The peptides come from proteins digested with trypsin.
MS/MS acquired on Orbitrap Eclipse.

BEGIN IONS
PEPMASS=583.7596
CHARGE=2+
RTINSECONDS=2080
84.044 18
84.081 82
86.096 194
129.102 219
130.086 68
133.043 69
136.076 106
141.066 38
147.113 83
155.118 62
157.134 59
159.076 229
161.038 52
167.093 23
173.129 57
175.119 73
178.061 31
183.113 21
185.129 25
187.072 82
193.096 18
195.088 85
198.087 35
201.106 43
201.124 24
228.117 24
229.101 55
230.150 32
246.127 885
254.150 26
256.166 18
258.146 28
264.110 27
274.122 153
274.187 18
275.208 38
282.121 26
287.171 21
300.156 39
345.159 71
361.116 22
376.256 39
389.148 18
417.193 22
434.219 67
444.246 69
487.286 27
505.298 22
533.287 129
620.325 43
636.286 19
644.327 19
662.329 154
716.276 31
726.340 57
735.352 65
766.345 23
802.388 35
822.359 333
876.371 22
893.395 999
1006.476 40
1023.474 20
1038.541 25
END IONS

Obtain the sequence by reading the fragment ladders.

Precursor at m/z 583.7596 and 2+, hence neutral mass 1165.505 Da.

y ladder as read from the C-terminus, with water plus a proton (19.018) as the base:
y1 175.119: +156.101 = R
y2 274.187: +99.068 = V
y3 434.219: +160.032 = C(+57.02)
y4 533.287: +99.068 = V
y5 662.329: +129.042 = E
y6 822.359: +160.030 = C(+57.02)
y7 893.395: +71.036 = A
y8 1006.476: +113.081 = L/I
Delta mass, final y ion to intact peptide (MH+): 160.04 = C(+57.02)

With a proton (1.007) as the starting point, the b ladder from the N-terminus reads:
b2 274.122: +273.115 = a mass that would fit C(+57.02) + L/I, or S + W
b3 345.159: +71.037 = A

Peptide: C[Carbamidomethyl]IAC[Carbamidomethyl]EVC[Carbamidomethyl]VR | calculated mass: 1165.504 Da. The mass differences alone cannot distinguish L from I.

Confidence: 0.99
Marked peaks: 84.044 [Imm-E-H2O] | 86.096 [Imm-L/I] | 133.043 [a1] | 157.134 [internal-IA-CO] | 175.119 [y1] | 185.129 [internal-IA] | 246.127 [a2] | 274.122 [b2] | 274.187 [y2] | 345.159 [b3] | 361.116 [internal-AC[Carbamidomethyl]E] | 389.148 [internal-C[Carbamidomethyl]EV] | 417.193 [y3-NH3] | 434.219 [y3] | 533.287 [y4] | 662.329 [y5] | 822.359 [y6] | 876.371 [y7-NH3] | 893.395 [y7] | 1006.476 [y8]